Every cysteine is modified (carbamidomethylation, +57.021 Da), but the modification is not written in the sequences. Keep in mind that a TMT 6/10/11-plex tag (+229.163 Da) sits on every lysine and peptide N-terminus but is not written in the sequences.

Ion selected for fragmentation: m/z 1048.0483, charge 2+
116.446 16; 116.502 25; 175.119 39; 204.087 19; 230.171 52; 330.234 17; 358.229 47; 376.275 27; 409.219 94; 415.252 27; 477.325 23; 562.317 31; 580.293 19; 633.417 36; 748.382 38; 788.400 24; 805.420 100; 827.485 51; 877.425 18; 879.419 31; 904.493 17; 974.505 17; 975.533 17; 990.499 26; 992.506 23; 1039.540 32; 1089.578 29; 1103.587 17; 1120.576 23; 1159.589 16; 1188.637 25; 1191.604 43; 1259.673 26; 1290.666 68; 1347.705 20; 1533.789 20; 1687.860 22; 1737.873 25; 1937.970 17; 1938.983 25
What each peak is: 175.119 = y1+ +R | 409.219 = y3+ +SF | 805.420 = y7+ | 904.493 = y8+ +V | 975.533 = y9+ +A | 1103.587 = y10+ +Q | 1347.705 = y12+ +ML | 1533.789 = y14+ +GE | 1737.873 = y16+ +GF | 358.229 = b1+ +Q | 415.252 = b2+ +G | 562.317 = b3+ +F | 748.382 = b5+ +GE | 879.419 = b6+ +M | 992.506 = b7+ +L | 1120.576 = b8+ +Q | 1191.604 = b9+ +A | 1290.666 = b10+ +V | 788.400 = y7-NH3+ | 974.505 = b7-H2O+ | 330.234 = a1+ | 1039.540 = parent-NH3++ | 230.171 = cleaved tag
Possible peptides:
1. QGFGEMLQAVPLADSFR (confidence 99%)
Mods: only the fixed ones; Chemical formula: C91[13C]4H148N23[15N]O27S; Precursor error: +2.4 ppm; Explained intensity: 66%; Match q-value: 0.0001; Source protein: DNA repair nuclease/redox regulator APEX1 (Apex1, P43138); Location: 237-253; Organism: Rattus norvegicus

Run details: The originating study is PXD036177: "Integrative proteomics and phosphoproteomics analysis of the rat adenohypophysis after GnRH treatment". The sample was obtained from Rattus norvegicus. Sample details: material: adenohypophysis; multiplexed conditions: negative control and GnRH (gonadorelin) treated. Protease for the digest: trypsin. Measured on Q Exactive HF (HCD).